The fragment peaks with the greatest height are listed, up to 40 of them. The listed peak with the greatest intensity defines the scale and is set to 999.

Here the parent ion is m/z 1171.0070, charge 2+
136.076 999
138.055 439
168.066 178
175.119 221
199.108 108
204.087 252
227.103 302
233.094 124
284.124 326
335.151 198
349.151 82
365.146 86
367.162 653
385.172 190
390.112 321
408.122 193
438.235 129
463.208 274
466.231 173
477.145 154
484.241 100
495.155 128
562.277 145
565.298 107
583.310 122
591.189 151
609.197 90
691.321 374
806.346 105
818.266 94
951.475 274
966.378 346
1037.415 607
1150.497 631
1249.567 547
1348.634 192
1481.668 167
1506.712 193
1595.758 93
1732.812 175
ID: C[Pyro-carbamidomethyl]TYSNPEGTVVLAC[Carbamidomethyl]DEVQC[Carbamidomethyl]R (40%)
Peak annotations: Y immonium (136.076), y1 (175.119), PE-CO internal (199.108), PE internal (227.103), PEG internal (284.124), y2 (335.151), YSN internal (365.146), PEGT internal (385.172), b3-H2O (390.112), b3 (408.122), y3 (463.208), b4-H2O (477.145), PEGTV internal (484.241), b4 (495.155), y4 (562.277), PEGTVV internal (583.310), b5-H2O (591.189), b5 (609.197), y5 (691.321), y6 (806.346), b7-NH3 (818.266), y7 (966.378), y8 (1037.415), y9 (1150.497), y10 (1249.567), y11 (1348.634), y13 (1506.712), y15 (1732.812)

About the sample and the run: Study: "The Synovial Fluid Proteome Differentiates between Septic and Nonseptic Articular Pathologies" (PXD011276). The sample was prepared from Equus caballus. Synovial fluid treated with hyaluronidase, low-abundance proteins enriched with ProteoMiner beads, on-bead trypsin digestion with RapiGest; nano-LC C18 2 h gradient, Q Exactive HF positive DDA top12 HCD; Progenesis QI label-free quantification. The sample: material: synovial fluid; health: healthy; collection: post mortem, abattoir; extract: ProteoMiner low-abundance protein enrichment, on-bead tryptic digest. For digestion, trypsin was used.